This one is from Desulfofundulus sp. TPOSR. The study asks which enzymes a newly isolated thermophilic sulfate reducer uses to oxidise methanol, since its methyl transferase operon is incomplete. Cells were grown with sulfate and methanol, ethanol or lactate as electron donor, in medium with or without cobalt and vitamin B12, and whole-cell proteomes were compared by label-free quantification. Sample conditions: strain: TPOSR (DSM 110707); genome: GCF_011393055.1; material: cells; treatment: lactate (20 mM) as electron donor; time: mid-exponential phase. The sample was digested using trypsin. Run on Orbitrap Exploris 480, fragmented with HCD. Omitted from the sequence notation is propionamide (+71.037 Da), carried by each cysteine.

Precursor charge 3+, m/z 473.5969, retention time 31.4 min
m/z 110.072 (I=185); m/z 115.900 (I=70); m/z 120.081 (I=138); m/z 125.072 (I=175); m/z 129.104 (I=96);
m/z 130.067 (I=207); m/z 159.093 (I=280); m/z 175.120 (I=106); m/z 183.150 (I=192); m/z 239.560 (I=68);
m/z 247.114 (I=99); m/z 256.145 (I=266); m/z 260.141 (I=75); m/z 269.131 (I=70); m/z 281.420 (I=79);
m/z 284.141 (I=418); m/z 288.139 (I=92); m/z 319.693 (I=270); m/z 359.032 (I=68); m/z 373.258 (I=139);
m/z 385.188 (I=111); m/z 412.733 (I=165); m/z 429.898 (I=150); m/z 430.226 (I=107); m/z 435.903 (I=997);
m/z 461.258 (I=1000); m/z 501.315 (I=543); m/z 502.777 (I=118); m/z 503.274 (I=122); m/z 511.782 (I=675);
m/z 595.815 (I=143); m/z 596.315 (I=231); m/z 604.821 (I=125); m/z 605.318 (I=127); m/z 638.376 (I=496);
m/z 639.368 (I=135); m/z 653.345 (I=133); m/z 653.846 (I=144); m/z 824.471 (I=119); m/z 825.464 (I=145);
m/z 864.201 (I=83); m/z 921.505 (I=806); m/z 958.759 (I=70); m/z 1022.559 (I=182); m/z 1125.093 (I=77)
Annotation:
175.120,y1 +R
373.258,y3 +VV
501.315,y4 +Q
638.376,y5 +H
319.693,y5++
412.733,y6++ +W
921.505,y7 +P
461.258,y7++
1022.559,y8 +T
511.782,y8++
604.821,y9++ +W
653.345,y10++ +P
435.903,y10+++
502.777,y8-H2O++
503.274,y8-NH3++
595.815,y9-H2O++
596.315,y9-NH3++
183.150,a2
256.145,int. PW-CO
284.141,int. PW
385.188,int. PWT
110.072,imm(H)
159.093,imm(W)
605.318,y9++ isotope
653.846,y10++ isotope
Top hit: LPWTPWHQVVR (prob. 99%)
PTMs: none | Molecular formula: C69H99N19O14 | Calculated monoisotopic mass: 1417.7619 Da | Mass error: +4.9 ppm | Intensity explained: 79% | Backbone bonds with an ion: 9 of 10 | Measured neutral mass: 1417.769 Da | Order not shown by the fragments: none